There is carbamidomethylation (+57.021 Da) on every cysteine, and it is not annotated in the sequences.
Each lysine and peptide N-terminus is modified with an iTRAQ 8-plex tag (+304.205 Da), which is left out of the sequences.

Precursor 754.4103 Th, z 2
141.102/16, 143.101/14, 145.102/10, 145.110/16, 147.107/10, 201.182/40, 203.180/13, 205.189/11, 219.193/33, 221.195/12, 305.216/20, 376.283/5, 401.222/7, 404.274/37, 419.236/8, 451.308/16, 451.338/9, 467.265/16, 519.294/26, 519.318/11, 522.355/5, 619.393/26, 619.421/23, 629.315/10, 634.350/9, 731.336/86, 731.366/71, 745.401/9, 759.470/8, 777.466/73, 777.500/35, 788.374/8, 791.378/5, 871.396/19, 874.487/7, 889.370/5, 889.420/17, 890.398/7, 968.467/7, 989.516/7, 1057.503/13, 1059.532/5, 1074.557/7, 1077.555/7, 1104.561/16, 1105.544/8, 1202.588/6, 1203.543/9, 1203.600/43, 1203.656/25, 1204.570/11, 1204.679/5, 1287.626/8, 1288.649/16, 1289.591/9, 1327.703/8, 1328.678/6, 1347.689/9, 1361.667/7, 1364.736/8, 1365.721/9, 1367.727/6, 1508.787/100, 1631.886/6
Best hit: VDDN[Ammonia-loss]GTPAK
Confidence in the match: medium
Other contenders: none close
Explained peaks:
| m/z | ion |
|---|---|
| 376.283 | a1 |
| 404.274 | b1 |
| 519.318 | b2 |
| 522.355 | y2 |
| 731.366 | b4 |
| 745.401 | prec-H2O++ |
| 759.470 | y5-H2O |
| 777.466 | y5 |
| 788.374 | b5 |
| 871.396 | b6-H2O |
| 874.487 | y6 |
| 889.420 | b6 |
| 968.467 | b7-H2O |
| 989.516 | y7 |
| 1057.503 | b8 |
| 1104.561 | y8 |

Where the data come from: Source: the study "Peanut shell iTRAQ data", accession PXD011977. Taxonomy: Arachis hypogaea. Sample conditions: run type: fraction series; material: shell; extract: high-pH reversed-phase peptide fraction; itraq channels: mixed treatment conditions. Protease: trypsin. Acquisition instrument: TripleTOF 5600.